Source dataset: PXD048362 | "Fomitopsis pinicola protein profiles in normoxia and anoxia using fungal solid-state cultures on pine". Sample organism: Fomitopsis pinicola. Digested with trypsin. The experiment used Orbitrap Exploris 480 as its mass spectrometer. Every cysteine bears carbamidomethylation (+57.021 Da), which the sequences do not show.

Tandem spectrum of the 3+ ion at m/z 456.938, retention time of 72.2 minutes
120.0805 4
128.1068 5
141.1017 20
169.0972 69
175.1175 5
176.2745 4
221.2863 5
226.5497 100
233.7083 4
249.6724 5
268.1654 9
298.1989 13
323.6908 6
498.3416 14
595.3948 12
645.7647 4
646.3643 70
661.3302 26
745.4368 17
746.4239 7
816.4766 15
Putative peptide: IRDFEIPPLLR - 90%
PTMs: none | Formula: C64H105N17O16 | Calculated monoisotopic mass: 1367.7925 Da | Explained intensity: 19% | Cleavages seen: 4 of 10 | Order not shown by the fragments: I1-E5, P8-L10
Labelled peaks: 175.1175 -> y1 +R, 498.3416 -> y4 +PLL, 249.6724 -> y4++, 595.3948 -> y5 +P, 298.1989 -> y5++, 661.3302 -> b5, 120.0805 -> imm. F